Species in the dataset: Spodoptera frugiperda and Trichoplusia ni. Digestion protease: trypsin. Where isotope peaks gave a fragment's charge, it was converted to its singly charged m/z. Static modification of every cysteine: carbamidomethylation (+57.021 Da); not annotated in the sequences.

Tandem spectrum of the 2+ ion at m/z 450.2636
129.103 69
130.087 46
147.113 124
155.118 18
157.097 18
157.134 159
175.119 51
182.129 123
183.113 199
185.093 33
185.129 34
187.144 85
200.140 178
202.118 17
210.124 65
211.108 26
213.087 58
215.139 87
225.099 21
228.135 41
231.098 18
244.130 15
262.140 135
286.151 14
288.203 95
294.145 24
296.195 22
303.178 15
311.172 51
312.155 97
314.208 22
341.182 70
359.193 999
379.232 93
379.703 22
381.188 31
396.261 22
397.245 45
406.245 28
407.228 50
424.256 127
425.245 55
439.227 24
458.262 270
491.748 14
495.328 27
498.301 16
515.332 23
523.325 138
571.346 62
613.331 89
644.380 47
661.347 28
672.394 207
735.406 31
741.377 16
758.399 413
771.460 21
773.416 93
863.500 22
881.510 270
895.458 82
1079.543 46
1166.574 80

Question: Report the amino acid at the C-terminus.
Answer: Lysine, symbol K.

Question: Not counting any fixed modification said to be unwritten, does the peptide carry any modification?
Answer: No, none to report.

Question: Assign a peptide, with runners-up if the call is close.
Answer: QVTLVPDK
Confidence: 0.99

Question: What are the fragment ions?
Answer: y1-18 (129.103), y1-17 (130.087), y1 (147.113), internal PD-28 (185.093), internal TL-28 (187.144), a2 (200.140), b2-18 (210.124), b2-17 (211.108), internal PD (213.087), internal TL (215.139), b2 (228.135), y2-18 (244.130), y2 (262.140), internal VTL-18 (296.195), b3-18 (311.172), b3-17 (312.155), internal VTL (314.208), y3-18 (341.182), y3 (359.193), b4-18 (424.256), b4-17 (425.245), y4 (458.262), b5-18 (523.325), y5 (571.346), y6 (672.394), b7-18 (735.406), y7 (771.460)